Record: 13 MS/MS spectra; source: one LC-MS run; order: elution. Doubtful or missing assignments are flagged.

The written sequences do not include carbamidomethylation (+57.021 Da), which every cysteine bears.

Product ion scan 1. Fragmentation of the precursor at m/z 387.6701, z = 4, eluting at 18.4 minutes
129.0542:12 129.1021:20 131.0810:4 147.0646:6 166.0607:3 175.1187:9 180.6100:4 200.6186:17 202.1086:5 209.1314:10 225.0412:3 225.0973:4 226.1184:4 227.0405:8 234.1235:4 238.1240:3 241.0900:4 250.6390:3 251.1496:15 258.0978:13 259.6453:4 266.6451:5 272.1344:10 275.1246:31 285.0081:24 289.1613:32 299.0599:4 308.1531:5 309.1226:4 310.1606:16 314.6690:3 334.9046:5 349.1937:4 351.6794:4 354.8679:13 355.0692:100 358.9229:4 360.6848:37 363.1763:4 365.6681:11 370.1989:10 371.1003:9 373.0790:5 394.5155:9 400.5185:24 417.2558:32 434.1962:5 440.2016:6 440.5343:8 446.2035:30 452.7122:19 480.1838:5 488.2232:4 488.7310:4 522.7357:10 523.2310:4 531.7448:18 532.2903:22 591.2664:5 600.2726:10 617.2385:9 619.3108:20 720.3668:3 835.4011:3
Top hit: LHHSAS[Phospho]DTSDKNR (95%); or LHHS[Phospho]ASDTSDKNR (5%)
The fragments leave the site open.
Share of listed intensity explained: 44%
From protein: Rho GTPase-activating protein 15 (ARHGAP15, Q53QZ3)
Residues whose order the peaks leave open: L1-H2, H3-S4, A5-D7
Ions assigned (first sequence):
175.1187	y1
289.1613	y2
417.2558	y3
209.1314	y3²⁺
266.6451	y4²⁺
619.3108	y5
310.1606	y5²⁺
720.3668	y6
360.6848	y6²⁺
251.1496	b2
238.1240	b4²⁺
272.1344	y2-NH3
200.6186	y3-NH3²⁺
351.6794	y6-H2O²⁺
452.7122	y8-H3PO4²⁺
488.2232	y9-H3PO4²⁺
531.7448	y10-H3PO4²⁺
600.2726	y11-H3PO4²⁺
370.1989	b3-H2O
308.1531	b6-H3PO4²⁺
365.6681	b7-H3PO4²⁺
363.1763	p-H3PO4⁴⁺
225.0973	internal HS
275.1246	internal HH

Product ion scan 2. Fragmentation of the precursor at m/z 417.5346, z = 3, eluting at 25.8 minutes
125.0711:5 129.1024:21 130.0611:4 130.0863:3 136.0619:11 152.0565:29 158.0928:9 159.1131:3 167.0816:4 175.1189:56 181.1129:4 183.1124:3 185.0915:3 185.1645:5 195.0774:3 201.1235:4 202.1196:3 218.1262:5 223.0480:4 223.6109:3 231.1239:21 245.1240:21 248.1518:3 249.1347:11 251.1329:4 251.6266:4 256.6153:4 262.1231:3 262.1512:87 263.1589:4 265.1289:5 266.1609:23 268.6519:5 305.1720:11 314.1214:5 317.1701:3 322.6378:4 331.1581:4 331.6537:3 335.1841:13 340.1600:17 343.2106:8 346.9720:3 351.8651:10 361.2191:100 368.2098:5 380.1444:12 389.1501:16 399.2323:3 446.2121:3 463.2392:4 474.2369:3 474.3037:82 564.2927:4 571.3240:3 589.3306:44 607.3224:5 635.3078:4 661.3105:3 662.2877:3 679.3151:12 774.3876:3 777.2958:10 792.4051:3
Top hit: KHS[Phospho]QTDLVSR (98%)
Share of listed intensity explained: 70%
From protein: Tumor protein p53-inducible protein 11 (TP53I11, O14683)
Residues whose order the peaks leave open: K1-H2, S3-T5
Ions assigned:
175.1189	y1
262.1512	y2
361.2191	y3
181.1129	y3²⁺
474.3037	y4
589.3306	y5
266.1609	b2
777.2958	b6
389.1501	b6²⁺
158.0928	y1-NH3
245.1240	y2-NH3
343.2106	y3-H2O
571.3240	y5-H2O
248.1518	b2-H2O
249.1347	b2-NH3
125.0711	b2-NH3²⁺
335.1841	b3-H3PO4
463.2392	b4-H3PO4
564.2927	b5-H3PO4
679.3151	b6-H3PO4
340.1600	b6-H3PO4²⁺
380.1444	b6-H2O²⁺
792.4051	b7-H3PO4

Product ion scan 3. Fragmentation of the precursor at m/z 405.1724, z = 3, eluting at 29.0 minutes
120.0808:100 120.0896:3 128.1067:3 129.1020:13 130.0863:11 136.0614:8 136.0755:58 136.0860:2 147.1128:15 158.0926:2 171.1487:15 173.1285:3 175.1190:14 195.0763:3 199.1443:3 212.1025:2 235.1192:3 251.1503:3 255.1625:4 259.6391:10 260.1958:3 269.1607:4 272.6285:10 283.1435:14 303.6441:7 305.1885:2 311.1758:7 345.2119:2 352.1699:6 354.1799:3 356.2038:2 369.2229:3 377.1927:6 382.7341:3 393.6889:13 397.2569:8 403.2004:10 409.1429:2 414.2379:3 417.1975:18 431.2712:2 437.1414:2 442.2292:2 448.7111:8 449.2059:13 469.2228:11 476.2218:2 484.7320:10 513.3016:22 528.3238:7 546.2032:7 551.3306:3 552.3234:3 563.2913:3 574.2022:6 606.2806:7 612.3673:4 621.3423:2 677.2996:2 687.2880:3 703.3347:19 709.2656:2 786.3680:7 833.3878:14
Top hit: FYS[Phospho]DSHHLK (90%)
Share of listed intensity explained: 45%
From protein: PHD finger protein 3 (PHF3, Q92576)
Residues whose order the peaks leave open: F1-D4, S5-H6
Ions assigned:
147.1128	y1
260.1958	y2
397.2569	y3
621.3423	y5
311.1758	y5²⁺
129.1020	y1-H2O
130.0863	y1-NH3
403.2004	y7-H3PO4²⁺
484.7320	y8-H3PO4²⁺
283.1435	a2
251.1503	internal HL
120.0808	imm F
136.0755	imm Y

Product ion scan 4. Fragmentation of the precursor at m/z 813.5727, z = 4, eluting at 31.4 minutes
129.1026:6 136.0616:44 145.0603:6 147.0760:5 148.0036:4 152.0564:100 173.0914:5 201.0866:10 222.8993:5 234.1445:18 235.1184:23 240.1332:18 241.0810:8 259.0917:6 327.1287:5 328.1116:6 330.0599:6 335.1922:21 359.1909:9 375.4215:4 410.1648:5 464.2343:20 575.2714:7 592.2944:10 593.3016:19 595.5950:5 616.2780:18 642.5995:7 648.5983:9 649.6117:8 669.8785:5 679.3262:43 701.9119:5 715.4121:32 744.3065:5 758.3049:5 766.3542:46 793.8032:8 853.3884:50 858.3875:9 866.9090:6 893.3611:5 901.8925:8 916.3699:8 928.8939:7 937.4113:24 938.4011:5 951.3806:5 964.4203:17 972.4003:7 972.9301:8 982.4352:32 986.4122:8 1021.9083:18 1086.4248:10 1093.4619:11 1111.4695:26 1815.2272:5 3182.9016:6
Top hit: GSLTPHPAACDKDGQT[Phospho]DS[Phospho]AAEESSSQETSK (80%); or GSLT[Phospho]PHPAACDKDGQTDS[Phospho]AAEESSSQETSK (5%)
The fragments leave the site open.
From protein: Peregrin (BRPF1, P55201)
Ions assigned (first sequence):
234.1445	y2
335.1922	y3
464.2343	y4
592.2944	y5
679.3262	y6
766.3542	y7
853.3884	y8
982.4352	y9
1111.4695	y10
145.0603	b2
359.1909	b4
593.3016	b6
916.3699	b17²⁺
129.1026	y1-H2O
575.2714	y5-NH3
964.4203	y9-H2O
1093.4619	y10-H2O
240.1332	b3-H2O
986.4122	b19-H3PO4²⁺
1021.9083	b20-H3PO4²⁺
1086.4248	b21-H3PO4²⁺
173.0914	internal AE-CO
201.0866	internal AE
235.1184	internal PH
241.0810	internal EE-H2O
259.0917	internal EE

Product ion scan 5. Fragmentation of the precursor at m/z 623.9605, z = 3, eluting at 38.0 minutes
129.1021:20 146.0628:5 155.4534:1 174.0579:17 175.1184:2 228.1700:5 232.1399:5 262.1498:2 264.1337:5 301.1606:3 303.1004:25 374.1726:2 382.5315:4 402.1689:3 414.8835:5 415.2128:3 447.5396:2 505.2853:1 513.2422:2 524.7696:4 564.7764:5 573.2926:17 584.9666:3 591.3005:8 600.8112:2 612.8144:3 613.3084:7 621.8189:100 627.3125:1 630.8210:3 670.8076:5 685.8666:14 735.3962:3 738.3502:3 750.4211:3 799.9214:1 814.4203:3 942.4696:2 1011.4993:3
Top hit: [Acetyl]-MEVKPPPGRPQPDS[Phospho]GR (99%)
Share of listed intensity explained: 74%
From protein: Heterogeneous nuclear ribonucleoprotein A3 (HNRNPA3, P51991)
Residues whose order the peaks leave open: P6-S14
Ions assigned:
175.1184	y1
232.1399	y2
670.8076	y12²⁺
174.0579	b1
303.1004	b2
402.1689	b3
627.3125	b5
301.1606	y3-H3PO4
738.3502	y7-H3PO4
524.7696	y10-H3PO4²⁺
573.2926	y11-H3PO4²⁺
685.8666	y13-H3PO4²⁺
735.3962	y14-H3PO4²⁺
799.9214	y15-H3PO4²⁺
621.8189	b11-NH3²⁺
146.0628	a1
374.1726	a3
591.3005	p-H3PO4³⁺
228.1700	internal VK
505.2853	internal PPPGR

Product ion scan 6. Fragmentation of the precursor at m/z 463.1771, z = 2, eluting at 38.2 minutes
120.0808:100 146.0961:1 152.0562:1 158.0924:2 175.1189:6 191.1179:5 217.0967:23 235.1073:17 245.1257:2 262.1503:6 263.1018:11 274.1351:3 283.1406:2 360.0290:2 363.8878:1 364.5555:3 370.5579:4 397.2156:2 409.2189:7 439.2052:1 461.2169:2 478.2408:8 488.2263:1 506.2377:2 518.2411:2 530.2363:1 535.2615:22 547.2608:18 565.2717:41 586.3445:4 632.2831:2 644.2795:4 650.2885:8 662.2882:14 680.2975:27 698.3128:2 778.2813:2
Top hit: FDSS[Phospho]FSR (90%); or FDS[Phospho]SFSR (5%)
The fragments leave the site open.
Share of listed intensity explained: 64%
From protein: Zinc finger protein 22 (ZNF22, P17026)
Residues whose order the peaks leave open: S3-S4
Ions assigned (first sequence):
175.1189	y1
262.1503	y2
409.2189	y3
778.2813	y6
263.1018	b2
158.0924	y1-NH3
245.1257	y2-NH3
478.2408	y4-H3PO4
565.2717	y5-H3PO4
283.1406	y5-H3PO4²⁺
680.2975	y6-H3PO4
235.1073	a2
120.0808	imm F

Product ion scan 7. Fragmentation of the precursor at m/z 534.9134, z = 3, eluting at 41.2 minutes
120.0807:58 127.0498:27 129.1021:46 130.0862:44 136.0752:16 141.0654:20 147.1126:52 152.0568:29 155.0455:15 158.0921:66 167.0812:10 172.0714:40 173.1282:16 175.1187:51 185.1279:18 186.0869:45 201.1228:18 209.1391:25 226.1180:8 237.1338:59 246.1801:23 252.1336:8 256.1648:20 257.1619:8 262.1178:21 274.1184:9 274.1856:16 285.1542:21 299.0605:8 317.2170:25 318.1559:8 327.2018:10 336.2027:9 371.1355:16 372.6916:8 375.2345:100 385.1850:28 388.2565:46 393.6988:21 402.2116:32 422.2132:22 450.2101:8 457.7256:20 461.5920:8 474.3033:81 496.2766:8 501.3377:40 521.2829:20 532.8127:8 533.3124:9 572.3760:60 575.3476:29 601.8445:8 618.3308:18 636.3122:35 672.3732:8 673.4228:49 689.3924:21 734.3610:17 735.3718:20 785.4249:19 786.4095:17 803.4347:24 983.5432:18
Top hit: GNFNS[Phospho]TVNNTVTVR (70%); or GNFNST[Phospho]VNNTVTVR (30%)
The fragments leave the site open.
From protein: Dedicator of cytokinesis protein 10 (DOCK10, Q96BY6)
Ions assigned (first sequence):
175.1187	y1
274.1856	y2
375.2345	y3
474.3033	y4
575.3476	y5
689.3924	y6
803.4347	y7
172.0714	b2
158.0921	y1-NH3
257.1619	y2-NH3
785.4249	y7-H2O
786.4095	y7-NH3
155.0455	b2-NH3
120.0807	imm F

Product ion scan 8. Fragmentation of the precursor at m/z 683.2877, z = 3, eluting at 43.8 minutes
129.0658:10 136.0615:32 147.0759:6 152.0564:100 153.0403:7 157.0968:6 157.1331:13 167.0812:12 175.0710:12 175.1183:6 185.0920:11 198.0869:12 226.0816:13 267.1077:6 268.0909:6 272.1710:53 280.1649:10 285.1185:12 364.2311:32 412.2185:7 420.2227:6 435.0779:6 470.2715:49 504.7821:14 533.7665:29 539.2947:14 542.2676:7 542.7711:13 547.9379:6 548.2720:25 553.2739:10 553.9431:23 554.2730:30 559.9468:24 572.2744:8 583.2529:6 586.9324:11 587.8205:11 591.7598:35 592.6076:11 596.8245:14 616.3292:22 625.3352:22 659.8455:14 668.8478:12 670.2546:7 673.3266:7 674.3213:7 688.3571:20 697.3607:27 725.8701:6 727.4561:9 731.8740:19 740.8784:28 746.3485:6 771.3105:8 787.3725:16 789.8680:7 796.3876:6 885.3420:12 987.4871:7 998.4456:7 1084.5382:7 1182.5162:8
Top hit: SSS[Phospho]QSGSGPSS[Phospho]PDSVLRPR (80%); or S[Phospho]SSQSGSGPSS[Phospho]PDSVLRPR (10%); or SS[Phospho]SQSGSGPSS[Phospho]PDSVLRPR (5%)
The fragments leave the site open.
From protein: Leucine-rich repeat and calponin homology domain-containing protein 4 (LRCH4, O75427)
Ions assigned (first sequence):
175.1183	y1
272.1710	y2
727.4561	y6
364.2311	y6²⁺
470.2715	y8²⁺
674.3213	y12²⁺
746.3485	y14²⁺
789.8680	y15²⁺
175.0710	b2
504.7821	y9-H3PO4²⁺
596.8245	y11-H3PO4²⁺
625.3352	y12-H3PO4²⁺
668.8478	y13-H3PO4²⁺
697.3607	y14-H3PO4²⁺
740.8784	y15-H3PO4²⁺
147.0759	a2

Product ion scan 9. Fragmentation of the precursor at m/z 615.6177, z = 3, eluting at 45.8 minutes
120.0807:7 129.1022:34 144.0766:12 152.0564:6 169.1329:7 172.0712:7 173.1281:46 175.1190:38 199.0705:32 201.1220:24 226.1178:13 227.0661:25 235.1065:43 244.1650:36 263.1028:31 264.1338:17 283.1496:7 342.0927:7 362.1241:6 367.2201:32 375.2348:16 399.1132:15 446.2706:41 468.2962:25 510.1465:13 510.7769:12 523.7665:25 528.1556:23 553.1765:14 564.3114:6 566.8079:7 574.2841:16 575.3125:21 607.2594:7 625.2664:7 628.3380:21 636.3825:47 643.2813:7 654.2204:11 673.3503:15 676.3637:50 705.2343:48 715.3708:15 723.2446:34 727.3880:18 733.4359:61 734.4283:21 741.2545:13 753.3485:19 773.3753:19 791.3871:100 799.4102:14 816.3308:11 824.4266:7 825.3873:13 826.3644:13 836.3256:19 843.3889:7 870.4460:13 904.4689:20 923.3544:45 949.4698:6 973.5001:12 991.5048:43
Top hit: RGS[Phospho]GDTSISIDTEASIR (98%)
Share of listed intensity explained: 37%
From protein: Leucine-rich repeat flightless-interacting protein 1 (LRRFIP1, Q32MZ4)
Residues whose order the peaks leave open: R1-D5, S15-I16
Ions assigned:
175.1190	y1
375.2348	y3
446.2706	y4
575.3125	y5
676.3637	y6
791.3871	y7
904.4689	y8
991.5048	y9
553.1765	b5
654.2204	b6
741.2545	b7
773.3753	y7-H2O
973.5001	y9-H2O
283.1496	b3-H3PO4
643.2813	b7-H3PO4
723.2446	b7-H2O
362.1241	b7-H2O²⁺
836.3256	b8-H2O
843.3889	b9-H3PO4
923.3544	b9-H2O

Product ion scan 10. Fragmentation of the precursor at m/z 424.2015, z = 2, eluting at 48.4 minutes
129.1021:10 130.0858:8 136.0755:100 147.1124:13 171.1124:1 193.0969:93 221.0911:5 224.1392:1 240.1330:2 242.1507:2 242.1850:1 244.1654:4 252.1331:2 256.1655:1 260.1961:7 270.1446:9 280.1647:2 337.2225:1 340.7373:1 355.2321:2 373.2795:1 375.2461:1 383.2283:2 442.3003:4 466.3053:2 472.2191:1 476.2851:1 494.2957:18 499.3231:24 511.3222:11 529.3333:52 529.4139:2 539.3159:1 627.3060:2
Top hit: GYS[Phospho]SLLK (60%); or GYSS[Phospho]LLK (40%)
The fragments leave the site open.
From protein: Probable ATP-dependent RNA helicase DDX5 (DDX5, P17844)
Ions assigned (first sequence):
147.1124	y1
260.1961	y2
373.2795	y3
627.3060	y5
221.0911	b2
129.1021	y1-H2O
130.0858	y1-NH3
242.1850	y2-H2O
442.3003	y4-H2O
529.3333	y5-H3PO4
193.0969	a2
136.0755	imm Y

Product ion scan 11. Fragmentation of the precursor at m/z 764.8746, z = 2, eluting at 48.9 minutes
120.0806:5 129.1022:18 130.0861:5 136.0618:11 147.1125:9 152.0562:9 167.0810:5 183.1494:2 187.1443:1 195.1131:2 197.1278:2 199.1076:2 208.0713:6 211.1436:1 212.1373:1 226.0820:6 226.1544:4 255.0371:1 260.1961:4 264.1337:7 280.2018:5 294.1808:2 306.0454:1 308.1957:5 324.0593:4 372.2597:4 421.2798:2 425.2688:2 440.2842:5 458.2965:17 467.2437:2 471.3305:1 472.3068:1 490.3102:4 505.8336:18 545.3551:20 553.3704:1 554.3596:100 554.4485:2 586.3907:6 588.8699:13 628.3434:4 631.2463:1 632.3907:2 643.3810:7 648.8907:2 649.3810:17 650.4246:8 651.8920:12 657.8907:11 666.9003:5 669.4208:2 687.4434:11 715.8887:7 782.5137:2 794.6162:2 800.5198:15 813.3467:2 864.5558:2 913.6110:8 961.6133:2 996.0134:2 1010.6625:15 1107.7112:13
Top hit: S[Phospho]SS[Phospho]PPILTKPTLK (75%); or SS[Phospho]S[Phospho]PPILTKPTLK (20%)
The fragments leave the site open.
From protein: Histone acetyltransferase KAT6A (KAT6A, Q92794)
Ions assigned (first sequence):
147.1125	y1
260.1961	y2
458.2965	y4
586.3907	y5
687.4434	y6
800.5198	y7
913.6110	y8
1010.6625	y9
505.8336	y9²⁺
1107.7112	y10
554.3596	y10²⁺
255.0371	b2
129.1022	y1-H2O
130.0861	y1-NH3
440.2842	y4-H2O
782.5137	y7-H2O
545.3551	y10-H2O²⁺
588.8699	y11-H3PO4²⁺
632.3907	y12-H3PO4²⁺
324.0593	b3-H3PO4
631.2463	b6-H3PO4
715.8887	p-H3PO4²⁺
183.1494	internal PI-CO
195.1131	internal PP
199.1076	internal PT
211.1436	internal PI
226.1544	internal KP
308.1957	internal PPI
421.2798	internal PPIL
553.3704	internal PILTK
650.4246	internal PPILTK

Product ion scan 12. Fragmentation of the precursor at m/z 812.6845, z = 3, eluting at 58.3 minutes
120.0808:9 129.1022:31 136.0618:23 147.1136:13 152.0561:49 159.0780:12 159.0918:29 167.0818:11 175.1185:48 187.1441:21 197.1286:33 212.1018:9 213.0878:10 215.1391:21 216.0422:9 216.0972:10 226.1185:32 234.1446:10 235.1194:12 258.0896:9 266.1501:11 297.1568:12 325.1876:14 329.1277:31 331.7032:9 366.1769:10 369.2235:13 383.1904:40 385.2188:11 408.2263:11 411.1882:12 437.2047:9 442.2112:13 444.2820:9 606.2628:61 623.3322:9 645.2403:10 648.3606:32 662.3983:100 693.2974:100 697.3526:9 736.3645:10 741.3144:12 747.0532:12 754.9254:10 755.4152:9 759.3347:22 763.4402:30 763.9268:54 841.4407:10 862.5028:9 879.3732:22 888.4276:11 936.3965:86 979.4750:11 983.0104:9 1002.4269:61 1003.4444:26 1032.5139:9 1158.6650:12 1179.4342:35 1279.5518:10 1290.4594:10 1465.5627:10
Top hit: LTESPCALVASQY[Phospho]GWSGNMER (90%)
Share of listed intensity explained: 40%
From protein: Endoplasmin (HSP90B1, P14625)
Residues whose order the peaks leave open: L1-T2, E3-A7, L8-V9, A10-Q12, G17-E20
Ions assigned:
175.1185	y1
606.2628	y5
693.2974	y6
879.3732	y7
936.3965	y8
1179.4342	y9
1465.5627	y12
215.1391	b2
759.3347	b7
1290.4594	y10-NH3
645.2403	y10-H2O²⁺
197.1286	b2-H2O
741.3144	b7-H2O
187.1441	a2
329.1277	internal PCA
442.2112	internal PCAL
159.0918	imm W
216.0422	imm Y(ph)

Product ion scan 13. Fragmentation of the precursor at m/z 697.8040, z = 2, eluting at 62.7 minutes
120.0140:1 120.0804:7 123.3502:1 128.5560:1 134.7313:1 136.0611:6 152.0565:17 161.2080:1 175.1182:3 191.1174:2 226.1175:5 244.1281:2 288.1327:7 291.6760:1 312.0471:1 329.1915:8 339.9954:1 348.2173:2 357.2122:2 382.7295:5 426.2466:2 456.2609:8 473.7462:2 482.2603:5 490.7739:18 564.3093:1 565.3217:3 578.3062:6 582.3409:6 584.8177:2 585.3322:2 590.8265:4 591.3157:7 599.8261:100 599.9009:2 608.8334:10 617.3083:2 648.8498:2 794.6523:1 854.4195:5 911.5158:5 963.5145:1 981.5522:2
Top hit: AFS[Phospho]FS[Phospho]LPRPGR (99%)
Share of listed intensity explained: 21%
From protein: RAS guanyl-releasing protein 2 (RASGRP2, Q7LDG7)
Residues whose order the peaks leave open: A1-S5, P7-R8, P9-G10
Ions assigned:
175.1182	y1
329.1915	y3
582.3409	y5
291.6760	y5²⁺
348.2173	y6²⁺
565.3217	y5-NH3
382.7295	y7-H3PO4²⁺
911.5158	y8-H3PO4
456.2609	y8-H3PO4²⁺
288.1327	b3-H3PO4
191.1174	a2
120.0804	imm F

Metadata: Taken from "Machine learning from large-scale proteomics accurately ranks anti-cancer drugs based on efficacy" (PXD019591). The sample was obtained from Homo sapiens. Conditions of this sample: material: cancer cell line. For digestion, trypsin was used. Which instrument and fragmentation? Q Exactive Plus and HCD.